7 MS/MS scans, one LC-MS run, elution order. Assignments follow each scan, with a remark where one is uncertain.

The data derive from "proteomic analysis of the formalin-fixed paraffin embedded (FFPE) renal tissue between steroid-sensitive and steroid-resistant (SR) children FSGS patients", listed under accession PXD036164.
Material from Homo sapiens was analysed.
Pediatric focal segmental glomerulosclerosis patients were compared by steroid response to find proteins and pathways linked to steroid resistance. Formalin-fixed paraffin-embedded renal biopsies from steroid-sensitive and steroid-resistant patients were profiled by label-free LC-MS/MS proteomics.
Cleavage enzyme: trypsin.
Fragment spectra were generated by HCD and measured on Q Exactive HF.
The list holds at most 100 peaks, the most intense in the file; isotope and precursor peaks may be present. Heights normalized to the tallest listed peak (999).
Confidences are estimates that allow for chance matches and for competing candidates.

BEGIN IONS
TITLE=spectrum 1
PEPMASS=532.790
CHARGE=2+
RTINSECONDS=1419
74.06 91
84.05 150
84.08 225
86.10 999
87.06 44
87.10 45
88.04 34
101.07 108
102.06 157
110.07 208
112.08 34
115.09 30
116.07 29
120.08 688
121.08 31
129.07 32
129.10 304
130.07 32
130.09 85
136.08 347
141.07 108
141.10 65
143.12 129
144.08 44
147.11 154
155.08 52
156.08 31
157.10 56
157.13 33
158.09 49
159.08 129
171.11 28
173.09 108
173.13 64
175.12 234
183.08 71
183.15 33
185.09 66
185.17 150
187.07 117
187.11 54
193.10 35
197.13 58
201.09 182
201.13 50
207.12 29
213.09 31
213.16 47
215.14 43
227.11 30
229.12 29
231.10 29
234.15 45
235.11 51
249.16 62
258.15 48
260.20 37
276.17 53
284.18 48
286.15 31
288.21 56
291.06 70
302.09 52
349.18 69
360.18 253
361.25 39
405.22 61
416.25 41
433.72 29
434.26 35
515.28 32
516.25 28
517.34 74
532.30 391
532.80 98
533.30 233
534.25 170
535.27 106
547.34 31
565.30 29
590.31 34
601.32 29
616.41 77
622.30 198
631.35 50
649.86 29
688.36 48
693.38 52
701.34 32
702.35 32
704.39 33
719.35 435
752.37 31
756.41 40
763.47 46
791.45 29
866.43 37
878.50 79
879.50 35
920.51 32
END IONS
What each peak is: 147.11 is y1, 260.20 is y2, 361.25 is y3, 616.41 is y5, 763.47 is y6, 878.50 is y7, 187.07 is b2, 129.10 is y1-H2O, 130.09 is y1-NH3, 159.08 is a2, 74.06 is imm(T), 84.05 is imm(E-H2O), 84.08 is imm(K-NH3), 86.10 is imm(L/I), 88.04 is imm(D), 102.06 is imm(E), 120.08 is imm(F), 87.10 is imm(L/I) isotope, 121.08 is imm(F) isotope, 879.50 is y7 isotope
Putative peptide: GEDFVK[+27.9949]TLK (0.75)

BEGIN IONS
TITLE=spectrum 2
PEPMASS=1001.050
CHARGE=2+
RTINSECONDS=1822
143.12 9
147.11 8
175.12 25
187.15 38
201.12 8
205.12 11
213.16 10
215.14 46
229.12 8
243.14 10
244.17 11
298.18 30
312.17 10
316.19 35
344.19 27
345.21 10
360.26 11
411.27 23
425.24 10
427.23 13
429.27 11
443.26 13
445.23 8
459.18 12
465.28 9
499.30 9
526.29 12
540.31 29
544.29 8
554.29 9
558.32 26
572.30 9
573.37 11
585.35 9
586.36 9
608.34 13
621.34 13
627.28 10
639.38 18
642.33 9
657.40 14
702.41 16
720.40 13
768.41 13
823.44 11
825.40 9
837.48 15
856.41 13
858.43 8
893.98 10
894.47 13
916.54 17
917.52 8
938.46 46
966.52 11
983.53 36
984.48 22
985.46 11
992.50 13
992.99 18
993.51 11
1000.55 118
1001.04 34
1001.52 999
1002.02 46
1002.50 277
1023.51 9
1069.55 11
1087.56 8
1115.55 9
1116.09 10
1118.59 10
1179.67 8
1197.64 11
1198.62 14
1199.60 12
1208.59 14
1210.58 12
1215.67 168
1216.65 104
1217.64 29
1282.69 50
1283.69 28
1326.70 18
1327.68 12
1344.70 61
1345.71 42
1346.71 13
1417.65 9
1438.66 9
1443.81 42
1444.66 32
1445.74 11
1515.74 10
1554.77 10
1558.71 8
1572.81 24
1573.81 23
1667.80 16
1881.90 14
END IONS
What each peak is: 147.11 is y1, 360.26 is y3, 573.37 is y5, 702.41 is y6, 916.54 is y8, 1118.59 is y10, 1215.67 is y11, 608.34 is y11^2+, 1344.70 is y12, 1572.81 is y14, 893.98 is y16^2+, 215.14 is b2, 316.19 is b3, 429.27 is b4, 558.32 is b5, 201.12 is y2-NH3, 1197.64 is y11-H2O, 1198.62 is y11-NH3, 1326.70 is y12-H2O, 1327.68 is y12-NH3, 298.18 is b3-H2O, 411.27 is b4-H2O, 540.31 is b5-H2O, 639.38 is b6-H2O, 768.41 is b7-H2O, 187.15 is a2, 1001.04 is parent^2+, 344.19 is int TLE, 443.26 is int TLEV, 1345.71 is y12 isotope, 1346.71 is y12 2nd isotope, 1573.81 is y14 isotope
Putative peptide: TITLEVEPSDTIENVK[+14.0157]AK (0.85)
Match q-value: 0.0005

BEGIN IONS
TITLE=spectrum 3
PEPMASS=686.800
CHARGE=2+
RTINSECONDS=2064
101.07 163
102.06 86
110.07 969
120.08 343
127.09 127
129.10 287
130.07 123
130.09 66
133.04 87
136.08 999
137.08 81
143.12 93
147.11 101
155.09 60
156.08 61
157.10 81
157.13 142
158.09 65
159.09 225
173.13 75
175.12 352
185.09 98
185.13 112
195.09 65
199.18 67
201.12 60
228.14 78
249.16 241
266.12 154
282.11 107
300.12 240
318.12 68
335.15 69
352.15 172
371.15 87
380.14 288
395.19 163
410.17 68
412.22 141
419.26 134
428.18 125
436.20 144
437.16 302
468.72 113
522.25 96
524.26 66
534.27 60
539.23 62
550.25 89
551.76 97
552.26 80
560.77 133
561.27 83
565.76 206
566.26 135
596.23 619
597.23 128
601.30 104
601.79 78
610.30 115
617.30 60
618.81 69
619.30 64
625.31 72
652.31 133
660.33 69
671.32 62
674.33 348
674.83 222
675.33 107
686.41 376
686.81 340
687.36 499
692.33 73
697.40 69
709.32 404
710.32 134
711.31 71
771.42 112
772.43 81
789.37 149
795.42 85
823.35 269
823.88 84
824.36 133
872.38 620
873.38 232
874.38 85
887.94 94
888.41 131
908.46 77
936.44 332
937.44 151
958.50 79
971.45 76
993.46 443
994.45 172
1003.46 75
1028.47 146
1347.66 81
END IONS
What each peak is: 175.12 is y1, 534.27 is y4, 823.35 is y6, 936.44 is y7, 468.72 is y7^2+, 993.46 is y8, 565.76 is y9^2+, 380.14 is b3, 437.16 is b4, 550.25 is b5, 158.09 is y1-NH3, 352.15 is a3, 522.25 is a5, 102.06 is imm(E), 110.07 is imm(H), 133.04 is imm(C(cam)), 566.26 is y9^2+ isotope, 824.36 is y6 isotope, 937.44 is y7 isotope, 994.45 is y8 isotope
Putative peptide: C[+39.9949]VHGIC[+57.0215]EDLMR (0.75)

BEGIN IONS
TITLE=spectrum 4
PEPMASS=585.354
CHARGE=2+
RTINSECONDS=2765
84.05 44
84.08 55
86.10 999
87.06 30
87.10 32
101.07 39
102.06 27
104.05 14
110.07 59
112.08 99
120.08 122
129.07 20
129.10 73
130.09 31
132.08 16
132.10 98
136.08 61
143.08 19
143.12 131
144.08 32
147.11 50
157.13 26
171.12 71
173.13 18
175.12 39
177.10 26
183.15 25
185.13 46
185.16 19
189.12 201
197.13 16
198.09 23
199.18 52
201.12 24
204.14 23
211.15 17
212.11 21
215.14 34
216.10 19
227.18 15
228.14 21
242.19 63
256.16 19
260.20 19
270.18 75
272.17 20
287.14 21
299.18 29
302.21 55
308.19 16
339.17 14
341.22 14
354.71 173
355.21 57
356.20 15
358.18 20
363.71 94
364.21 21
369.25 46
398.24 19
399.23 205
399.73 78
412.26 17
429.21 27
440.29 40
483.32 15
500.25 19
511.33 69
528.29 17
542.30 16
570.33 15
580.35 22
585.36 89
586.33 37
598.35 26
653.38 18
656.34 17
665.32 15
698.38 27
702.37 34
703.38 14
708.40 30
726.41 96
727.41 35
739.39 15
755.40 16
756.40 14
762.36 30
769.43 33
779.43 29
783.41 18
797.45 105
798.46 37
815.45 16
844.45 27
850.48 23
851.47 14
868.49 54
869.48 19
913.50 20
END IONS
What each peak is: 132.10 is y1, 189.12 is y2, 302.21 is y3, 270.18 is b2, 369.25 is b3, 440.29 is b4, 511.33 is b5, 598.35 is b6, 726.41 is b7, 363.71 is b7^2+, 797.45 is b8, 399.23 is b8^2+, 868.49 is b9, 171.12 is y2-H2O, 580.35 is b6-H2O, 708.40 is b7-H2O, 354.71 is b7-H2O^2+, 779.43 is b8-H2O, 850.48 is b9-H2O, 129.10 is a1, 143.08 is int AA, 157.13 is int AL-CO, 185.13 is int AL, 216.10 is int SQ, 287.14 is int ASQ, 84.05 is imm(Q-NH3), 86.10 is imm(L/I), 101.07 is imm(Q), 87.10 is imm(L/I) isotope, 355.21 is b7-H2O^2+ isotope, 364.21 is b7^2+ isotope, 399.73 is b8^2+ isotope, 727.41 is b7 isotope, 798.46 is b8 isotope, 869.48 is b9 isotope
Putative peptide: K[+27.9949]LVAASQAALGL (0.50); [+27.9949]-KLVAASQAALGL (0.20)
Too few site-determining ions to place the modification firmly.

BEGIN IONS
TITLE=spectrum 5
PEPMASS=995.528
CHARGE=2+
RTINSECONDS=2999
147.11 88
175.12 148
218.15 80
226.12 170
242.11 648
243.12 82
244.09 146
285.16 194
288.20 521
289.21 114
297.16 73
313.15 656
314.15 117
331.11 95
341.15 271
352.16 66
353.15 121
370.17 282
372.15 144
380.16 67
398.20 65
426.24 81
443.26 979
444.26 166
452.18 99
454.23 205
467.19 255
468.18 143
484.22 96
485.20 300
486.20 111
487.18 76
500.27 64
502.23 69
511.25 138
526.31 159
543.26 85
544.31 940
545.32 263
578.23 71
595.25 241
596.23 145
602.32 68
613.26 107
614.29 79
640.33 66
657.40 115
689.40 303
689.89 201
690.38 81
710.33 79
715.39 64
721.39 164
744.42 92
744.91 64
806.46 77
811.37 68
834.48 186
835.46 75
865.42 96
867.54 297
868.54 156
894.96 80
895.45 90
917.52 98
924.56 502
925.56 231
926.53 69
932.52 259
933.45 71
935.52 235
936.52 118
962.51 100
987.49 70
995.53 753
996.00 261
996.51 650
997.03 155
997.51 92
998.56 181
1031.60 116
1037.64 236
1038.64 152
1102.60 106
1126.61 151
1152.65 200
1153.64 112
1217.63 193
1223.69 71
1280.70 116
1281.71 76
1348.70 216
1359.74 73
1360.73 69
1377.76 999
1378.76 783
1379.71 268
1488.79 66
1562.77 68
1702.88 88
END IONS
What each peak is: 147.11 is y1, 218.15 is y2, 443.26 is y4, 544.31 is y5, 657.40 is y6, 867.54 is y8, 924.56 is y9, 1037.64 is y10, 689.40 is y14^2+, 242.11 is b2, 313.15 is b3, 370.17 is b4, 485.20 is b5, 613.26 is b6, 426.24 is y4-NH3, 526.31 is y5-H2O, 744.42 is y15-H2O^2+, 744.91 is y15-NH3^2+, 352.16 is b4-H2O, 353.15 is b4-NH3, 467.19 is b5-H2O, 468.18 is b5-NH3, 595.25 is b6-H2O, 596.23 is b6-NH3, 285.16 is a3, 226.12 is int QP, 244.09 is int DQ, 297.16 is int PQA, 341.15 is int DQP, 372.15 is int AGDQ, 398.20 is int TPQA, 454.23 is int PGADL, 511.25 is int PGADLG, 243.12 is b2 isotope, 444.26 is y4 isotope, 545.32 is y5 isotope, 689.89 is y14^2+ isotope, 868.54 is y8 isotope, 925.56 is y9 isotope, 1038.64 is y10 isotope
Putative peptide: [+27.9949]-VNAGDQPGADLGPLITPQAK (0.60)

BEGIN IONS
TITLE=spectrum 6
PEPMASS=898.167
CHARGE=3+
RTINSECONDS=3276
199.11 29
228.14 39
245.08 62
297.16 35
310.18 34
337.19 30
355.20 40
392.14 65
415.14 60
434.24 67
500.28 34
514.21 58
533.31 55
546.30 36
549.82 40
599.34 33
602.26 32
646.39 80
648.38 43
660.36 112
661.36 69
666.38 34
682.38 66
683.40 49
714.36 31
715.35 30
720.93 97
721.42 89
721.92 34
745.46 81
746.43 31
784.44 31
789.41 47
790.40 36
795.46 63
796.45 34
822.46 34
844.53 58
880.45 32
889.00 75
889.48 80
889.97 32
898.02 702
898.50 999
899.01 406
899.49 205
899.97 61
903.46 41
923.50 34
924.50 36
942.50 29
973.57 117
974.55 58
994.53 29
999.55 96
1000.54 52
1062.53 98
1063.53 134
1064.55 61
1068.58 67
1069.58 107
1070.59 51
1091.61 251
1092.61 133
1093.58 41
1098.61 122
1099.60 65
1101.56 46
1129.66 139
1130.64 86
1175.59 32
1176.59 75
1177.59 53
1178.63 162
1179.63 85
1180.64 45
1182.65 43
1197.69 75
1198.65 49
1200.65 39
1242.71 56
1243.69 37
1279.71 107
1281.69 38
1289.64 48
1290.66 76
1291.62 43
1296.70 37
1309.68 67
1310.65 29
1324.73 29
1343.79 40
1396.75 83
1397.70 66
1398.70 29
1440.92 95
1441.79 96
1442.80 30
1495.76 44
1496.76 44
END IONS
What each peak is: 310.18 is y2, 682.38 is y6, 795.46 is y7, 1091.61 is y10, 546.30 is y10^2+, 1178.63 is y11, 1309.68 is y12, 1495.76 is y14, 999.55 is b10, 500.28 is b10^2+, 1098.61 is b11, 549.82 is b11^2+, 1197.69 is b12, 599.34 is b12^2+, 789.41 is y15-NH3^2+, 924.50 is b9-H2O, 1279.71 is b13-NH3, 683.40 is b14-H2O^2+, 228.14 is int AGV, 297.16 is int PAQ, 796.45 is y7 isotope, 1092.61 is y10 isotope, 1179.63 is y11 isotope, 1180.64 is y11 2nd isotope, 1496.76 is y14 isotope
Putative peptide: EK[+14.0157]ISALQSAGVVVSMSPAQLGTTIYK (0.25); E[+14.0157]KISALQSAGVVVSMSPAQLGTTIYK (0.10)
Too few site-determining ions to place the modification firmly.

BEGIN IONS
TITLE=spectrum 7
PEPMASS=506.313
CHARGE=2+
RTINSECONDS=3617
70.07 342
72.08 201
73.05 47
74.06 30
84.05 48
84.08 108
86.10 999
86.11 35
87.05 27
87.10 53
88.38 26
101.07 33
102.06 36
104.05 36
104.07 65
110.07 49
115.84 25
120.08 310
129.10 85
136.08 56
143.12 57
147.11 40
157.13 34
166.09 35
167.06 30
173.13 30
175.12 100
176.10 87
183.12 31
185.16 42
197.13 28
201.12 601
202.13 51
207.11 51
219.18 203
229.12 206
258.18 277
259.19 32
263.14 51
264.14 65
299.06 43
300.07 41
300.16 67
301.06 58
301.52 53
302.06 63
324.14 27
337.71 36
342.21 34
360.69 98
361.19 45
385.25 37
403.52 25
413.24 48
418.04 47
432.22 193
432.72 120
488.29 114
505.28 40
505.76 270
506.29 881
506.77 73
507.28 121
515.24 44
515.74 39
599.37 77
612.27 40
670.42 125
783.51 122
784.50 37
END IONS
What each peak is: no assignments
Putative peptide: not identified